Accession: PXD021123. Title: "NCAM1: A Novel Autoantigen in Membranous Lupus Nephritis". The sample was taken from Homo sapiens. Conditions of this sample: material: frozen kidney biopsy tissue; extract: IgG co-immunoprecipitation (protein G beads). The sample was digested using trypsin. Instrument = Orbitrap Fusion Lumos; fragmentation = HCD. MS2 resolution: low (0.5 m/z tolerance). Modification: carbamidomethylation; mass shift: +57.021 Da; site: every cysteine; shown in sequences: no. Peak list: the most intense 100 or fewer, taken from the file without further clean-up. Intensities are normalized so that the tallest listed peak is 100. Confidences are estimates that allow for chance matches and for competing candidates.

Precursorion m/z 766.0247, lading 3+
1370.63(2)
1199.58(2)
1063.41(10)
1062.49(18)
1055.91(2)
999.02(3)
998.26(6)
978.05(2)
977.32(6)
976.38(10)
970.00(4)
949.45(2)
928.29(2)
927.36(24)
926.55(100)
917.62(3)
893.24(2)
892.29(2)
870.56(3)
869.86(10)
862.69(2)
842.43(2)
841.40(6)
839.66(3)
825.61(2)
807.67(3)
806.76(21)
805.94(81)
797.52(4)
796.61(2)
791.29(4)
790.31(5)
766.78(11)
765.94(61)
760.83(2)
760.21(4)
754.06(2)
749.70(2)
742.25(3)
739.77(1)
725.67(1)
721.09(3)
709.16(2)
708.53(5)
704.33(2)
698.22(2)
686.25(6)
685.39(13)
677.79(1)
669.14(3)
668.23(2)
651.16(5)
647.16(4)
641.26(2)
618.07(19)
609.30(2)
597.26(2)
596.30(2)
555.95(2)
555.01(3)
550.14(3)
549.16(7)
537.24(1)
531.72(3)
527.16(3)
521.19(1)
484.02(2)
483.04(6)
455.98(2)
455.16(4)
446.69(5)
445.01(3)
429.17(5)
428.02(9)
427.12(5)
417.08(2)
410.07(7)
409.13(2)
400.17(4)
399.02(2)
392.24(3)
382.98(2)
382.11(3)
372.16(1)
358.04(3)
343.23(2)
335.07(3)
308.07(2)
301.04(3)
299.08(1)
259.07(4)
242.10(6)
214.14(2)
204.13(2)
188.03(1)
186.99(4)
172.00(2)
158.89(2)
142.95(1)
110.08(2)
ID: GENGSP[Oxidation]GAP[Oxidation]GAP[Oxidation]GHP[Oxidation]GPPGP[Oxidation]VGPAGK [45%]; GENGSP[Oxidation]GAP[Oxidation]GAP[Oxidation]GHP[Oxidation]GPP[Oxidation]GPVGPAGK [30%]
Neutral mass: 2295.052 Da
Interpreted peaks, assuming the first:
mz,ion
110.08,imm H
301.04,b3
358.04,b4
427.12,b5-H2O
428.02,b5-NH3
445.01,b5
549.16,b13++
618.07,b14++ or y21+++
641.26,y7
668.23,b8-H2O
685.39,y15++
721.09,y16++
805.94,y18++
841.40,y19++
869.86,y20++
926.55,y21++
949.45,y11
970.00,y22++
1062.49,y12
1063.41,y12 iso1
1199.58,y13